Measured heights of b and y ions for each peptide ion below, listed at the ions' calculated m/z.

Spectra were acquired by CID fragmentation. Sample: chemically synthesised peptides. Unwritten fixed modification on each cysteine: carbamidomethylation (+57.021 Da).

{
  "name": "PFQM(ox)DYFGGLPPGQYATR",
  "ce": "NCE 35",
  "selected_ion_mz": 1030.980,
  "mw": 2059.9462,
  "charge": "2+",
  "mass": [347.204, 373.187, 510.267, 520.222, 530.283, 558.793, 632.328, 635.249, 638.326, 695.347, 713.859, 771.373, 792.400, 798.313, 844.891, 889.453, 908.920, 945.381, 982.454, 1002.403, 1002.537, 1059.424, 1059.558, 1116.580, 1172.508, 1263.648, 1269.561, 1366.614, 1423.635, 1426.711, 1541.738, 1551.694, 1688.774, 1714.757, 1785.794, 1816.832, 1886.842, 1963.901],
  "intensity": [1, 1, 2, 2, 1, 1, 1, 5, 1, 2, 1, 1, 5, 3, 1, 100, 2, 5, 1, 6, 6, 6, 6, 11, 41, 7, 2, 1, 1, 5, 2, 1, 1, 1, 1, 1, 1, 1],
  "ann": ["y3", "b3", "y4", "b4", "y10++", "y11++", "y12++", "b5", "y5", "y6", "y13++", "y14++", "y7", "b6", "y15++", "y8", "y16++", "b7", "y17++", "b8", "y9", "b9", "y10", "y11", "b10", "y12", "b11", "b12", "b13", "y13", "y14", "b14", "y15", "b15", "b16", "y16", "b17", "y17"]
}

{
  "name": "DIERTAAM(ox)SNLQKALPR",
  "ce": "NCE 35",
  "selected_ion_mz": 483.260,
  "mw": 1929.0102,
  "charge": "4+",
  "mass": [175.119, 193.132, 228.650, 229.118, 257.635, 272.172, 292.698, 308.158, 313.863, 343.677, 358.161, 379.196, 385.256, 391.885, 413.269, 415.564, 439.243, 452.713, 456.293, 470.290, 472.926, 492.249, 513.806, 514.262, 524.959, 553.251, 553.623, 567.974, 584.388, 587.324, 605.668, 615.310, 622.843, 658.361, 673.822, 686.347, 708.885, 712.446, 737.870, 757.384, 773.388, 825.531, 851.457, 878.457, 904.419, 1026.605, 1105.494],
  "intensity": [3, 1, 2, 49, 3, 9, 2, 4, 2, 15, 4, 19, 5, 17, 5, 46, 14, 16, 12, 22, 10, 1, 57, 57, 75, 18, 18, 16, 4, 88, 7, 9, 100, 10, 3, 10, 5, 1, 2, 4, 7, 1, 1, 1, 1, 1, 1],
  "ann": ["y1", "y3++", "y4++", "b2", "b4++", "y2", "y5++", "b5++", "y8+++", "b6++", "b3", "b7++", "y3", "y10+++", "y7++", "y11+++", "y12+++", "b8++", "y4", "y8++", "y13+++", "b13+++", "y9++", "b4", "y14+++", "b10++", "b15+++", "y15+++", "y5", "y10++", "y16+++", "b5", "y11++", "y12++", "b12++", "b6", "y13++", "y6", "b13++", "b7", "b14++", "y7", "y15++", "b16++", "b8", "y9", "b10"]
}

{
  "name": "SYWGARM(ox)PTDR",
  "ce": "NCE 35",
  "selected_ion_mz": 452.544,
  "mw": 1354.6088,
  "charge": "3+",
  "mass": [175.119, 196.100, 244.627, 251.103, 290.146, 318.145, 361.174, 391.194, 396.195, 431.714, 434.692, 437.182, 460.224, 483.219, 488.246, 494.203, 533.742, 553.264, 565.241, 591.256, 634.796, 635.282, 721.342, 791.383, 868.377],
  "intensity": [1, 1, 1, 10, 1, 1, 1, 1, 1, 3, 5, 4, 11, 1, 2, 1, 1, 100, 1, 1, 1, 1, 1, 1, 1],
  "ann": ["y1", "y3++", "y4++", "b2", "y2", "y5++", "b6++", "y3", "y6++", "y7++", "b7++", "b3", "y8++", "b8++", "y4", "b4", "b9++", "y9++", "b5", "b10++", "y10++", "y5", "b6", "y6", "b7"]
}

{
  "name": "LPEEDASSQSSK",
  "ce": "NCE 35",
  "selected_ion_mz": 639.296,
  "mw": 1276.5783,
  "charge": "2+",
  "mass": [211.144, 234.145, 312.153, 321.177, 340.187, 347.672, 405.185, 449.235, 469.229, 534.228, 536.267, 582.754, 584.256, 623.299, 655.293, 694.337, 742.325, 809.364, 829.357, 938.406, 957.416, 1044.448, 1067.449, 1131.480, 1164.501],
  "intensity": [2, 1, 1, 3, 2, 1, 1, 1, 3, 1, 5, 100, 7, 11, 1, 10, 1, 12, 1, 13, 1, 1, 14, 1, 3],
  "ann": ["b2", "y2", "y6++", "y3", "b3", "y7++", "y8++", "y4", "b4", "y10++", "y5", "y11++", "b5", "y6", "b6", "y7", "b7", "y8", "b8", "y9", "b9", "b10", "y10", "b11", "y11"]
}

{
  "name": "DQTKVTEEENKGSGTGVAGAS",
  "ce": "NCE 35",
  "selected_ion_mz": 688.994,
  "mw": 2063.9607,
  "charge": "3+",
  "mass": [234.108, 237.121, 244.093, 286.656, 305.146, 337.179, 345.140, 404.214, 446.230, 461.235, 466.222, 473.235, 503.252, 530.743, 562.283, 567.773, 572.304, 587.765, 619.305, 632.294, 651.812, 673.352, 680.323, 696.815, 706.337, 723.839, 747.339, 763.358, 796.874, 802.874, 831.384, 880.919, 891.453, 911.445, 916.437, 931.437, 944.948, 975.474, 980.466, 1005.496, 1060.479, 1134.539, 1174.522, 1302.617, 1446.671],
  "intensity": [3, 1, 2, 1, 7, 1, 1, 1, 1, 3, 2, 2, 2, 5, 4, 2, 7, 12, 7, 8, 21, 9, 15, 1, 3, 23, 2, 7, 2, 13, 11, 86, 1, 5, 100, 24, 85, 1, 43, 3, 4, 1, 2, 1, 1],
  "ann": ["y3", "b4++", "b2", "b5++", "y4", "b6++", "b3", "y5", "y11++", "y6", "b8++", "b4", "y12++", "b9++", "y7", "y13++", "b5", "b10++", "y8", "y14++", "b11++", "b6", "b12++", "y15++", "y9", "b13++", "y16++", "y10", "y17++", "b15++", "b16++", "b17++", "y11", "y19++", "b18++", "b8", "b19++", "y20++", "b20++", "y12", "b9", "y13", "b10", "b11", "b13"]
}

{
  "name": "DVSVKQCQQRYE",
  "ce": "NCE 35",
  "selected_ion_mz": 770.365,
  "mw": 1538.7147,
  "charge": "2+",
  "mass": [302.135, 311.124, 329.182, 401.203, 409.197, 442.190, 467.225, 473.227, 506.219, 529.298, 537.256, 570.267, 595.283, 615.306, 619.801, 657.357, 663.317, 696.838, 712.851, 723.342, 817.387, 883.373, 945.446, 1011.431, 1073.504, 1139.526, 1229.606, 1238.595, 1325.627, 1392.669],
  "intensity": [6, 2, 1, 3, 1, 1, 16, 1, 1, 2, 1, 42, 13, 26, 26, 12, 76, 20, 100, 14, 3, 49, 3, 82, 3, 39, 1, 4, 5, 1],
  "ann": ["b3", "y2", "b6++", "b4", "b7++", "y6++", "y3", "b8++", "y7++", "b5", "b9++", "y8++", "y4", "b10++", "y9++", "b6", "y10++", "b11++", "y11++", "y5", "b7", "y6", "b8", "y7", "b9", "y8", "b10", "y9", "y10", "b11"]
}

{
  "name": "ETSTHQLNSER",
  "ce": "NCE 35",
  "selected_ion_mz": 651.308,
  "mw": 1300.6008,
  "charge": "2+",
  "mass": [231.098, 278.622, 304.162, 391.194, 399.193, 442.223, 492.746, 499.731, 505.237, 536.263, 556.236, 586.786, 618.321, 684.295, 797.379, 883.438, 998.454, 1127.496, 1172.565],
  "intensity": [4, 3, 5, 6, 6, 2, 5, 14, 2, 33, 33, 100, 9, 17, 1, 4, 11, 11, 4],
  "ann": ["b2", "b5++", "y2", "y3", "b7++", "y7++", "y8++", "b9++", "y4", "y9++", "b5", "y10++", "y5", "b6", "b7", "y7", "b9", "b10", "y10"]
}

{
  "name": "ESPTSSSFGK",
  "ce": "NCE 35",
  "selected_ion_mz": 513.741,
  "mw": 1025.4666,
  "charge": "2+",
  "mass": [147.113, 204.134, 217.082, 263.137, 314.135, 351.203, 357.177, 405.703, 415.182, 438.235, 449.219, 502.214, 525.267, 589.246, 612.299, 676.278, 713.346, 810.399, 823.347, 880.368, 897.431],
  "intensity": [1, 7, 3, 1, 1, 8, 1, 100, 1, 16, 2, 1, 22, 1, 20, 1, 4, 12, 1, 1, 1],
  "ann": ["y1", "y2", "b2", "y5++", "b3", "y3", "y7++", "y8++", "b4", "y4", "y9++", "b5", "y5", "b6", "y6", "b7", "y7", "y8", "b8", "b9", "y9"]
}

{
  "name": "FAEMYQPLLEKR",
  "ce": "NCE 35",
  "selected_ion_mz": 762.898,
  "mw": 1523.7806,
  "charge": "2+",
  "mass": [219.113, 303.214, 348.155, 378.242, 432.257, 442.272, 479.196, 545.341, 589.324, 642.259, 653.845, 658.425, 689.363, 755.477, 770.318, 867.371, 883.536, 980.455, 1046.599, 1093.539, 1177.640, 1222.581, 1306.682, 1350.676, 1377.719],
  "intensity": [3, 16, 15, 1, 9, 1, 9, 8, 19, 8, 27, 3, 9, 100, 1, 4, 40, 2, 38, 3, 11, 8, 4, 2, 1],
  "ann": ["b2", "y2", "b3", "y6++", "y3", "y7++", "b4", "y4", "y9++", "b5", "y10++", "y5", "y11++", "y6", "b6", "b7", "y7", "b8", "y8", "b9", "y9", "b10", "y10", "b11", "y11"]
}

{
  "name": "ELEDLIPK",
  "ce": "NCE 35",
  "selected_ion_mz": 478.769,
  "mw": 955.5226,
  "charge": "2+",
  "mass": [147.113, 243.134, 244.166, 293.184, 357.250, 372.177, 414.247, 487.203, 585.361, 600.288, 713.372, 714.403, 810.424],
  "intensity": [2, 2, 100, 1, 53, 1, 1, 1, 15, 1, 5, 11, 1],
  "ann": ["y1", "b2", "y2", "y5++", "y3", "b3", "y7++", "b4", "y5", "b5", "b6", "y6", "b7"]
}

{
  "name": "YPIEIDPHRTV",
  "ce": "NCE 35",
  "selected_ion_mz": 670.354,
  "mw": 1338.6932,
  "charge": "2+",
  "mass": [219.134, 261.123, 305.177, 374.207, 375.235, 419.233, 483.240, 483.754, 503.250, 512.294, 540.296, 561.291, 588.822, 609.347, 611.814, 616.334, 724.374, 731.361, 828.414, 837.458, 965.473, 966.500, 1079.584, 1121.574, 1176.637],
  "intensity": [1, 4, 1, 4, 6, 1, 2, 2, 12, 3, 11, 16, 28, 100, 23, 11, 19, 62, 1, 16, 3, 23, 9, 2, 1],
  "ann": ["y2", "b2", "y5++", "b3", "y3", "y7++", "b8++", "y8++", "b4", "y4", "y9++", "b9++", "y10++", "y5", "b10++", "b5", "y6", "b6", "b7", "y7", "b8", "y8", "y9", "b9", "y10"]
}

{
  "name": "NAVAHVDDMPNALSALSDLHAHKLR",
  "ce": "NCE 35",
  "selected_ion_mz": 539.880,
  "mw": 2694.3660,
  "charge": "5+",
  "mass": [175.119, 185.124, 186.087, 208.803, 247.130, 277.182, 285.156, 288.203, 292.184, 330.526, 354.177, 356.193, 359.537, 381.230, 397.232, 411.691, 416.298, 420.911, 437.772, 449.921, 477.211, 487.616, 493.252, 495.286, 525.737, 549.309, 553.357, 581.660, 582.759, 592.320, 595.344, 618.277, 624.394, 625.340, 630.862, 663.683, 674.378, 674.819, 691.334, 702.025, 707.347, 715.013, 718.335, 730.920, 735.048, 753.854, 760.699, 761.453, 766.439, 804.413, 810.396, 822.374, 823.460, 837.436, 841.092, 861.115, 871.987, 874.537, 937.507, 953.415, 989.564, 1050.467, 1235.547],
  "intensity": [1, 1, 5, 1, 1, 1, 6, 1, 1, 1, 1, 1, 1, 3, 2, 1, 2, 5, 16, 22, 4, 11, 4, 8, 10, 1, 5, 39, 19, 1, 41, 62, 35, 8, 34, 2, 71, 100, 1, 3, 1, 1, 3, 11, 1, 3, 1, 1, 2, 1, 1, 1, 1, 1, 1, 1, 2, 1, 1, 5, 1, 1, 1],
  "ann": ["y1", "y4+++", "b2", "y5+++", "b5++", "y4++", "b3", "y2", "y7+++", "y8+++", "b7++", "b4", "y9+++", "y6++", "y10+++", "b8++", "y3", "y11+++", "y7++", "y12+++", "b9++", "y13+++", "b5", "y8++", "b10++", "y15+++", "y4", "y16+++", "b11++", "b6", "y10++", "b12++", "y5", "y17+++", "y11++", "y18+++", "y12++", "b13++", "b20+++", "y19+++", "b7", "b21+++", "b14++", "y13++", "y20+++", "b15++", "b22+++", "y6", "y14++", "y22+++", "b16++", "b8", "y15++", "y23+++", "b24+++", "y24+++", "y16++", "y7", "y17++", "b9", "y8", "b10", "b12"]
}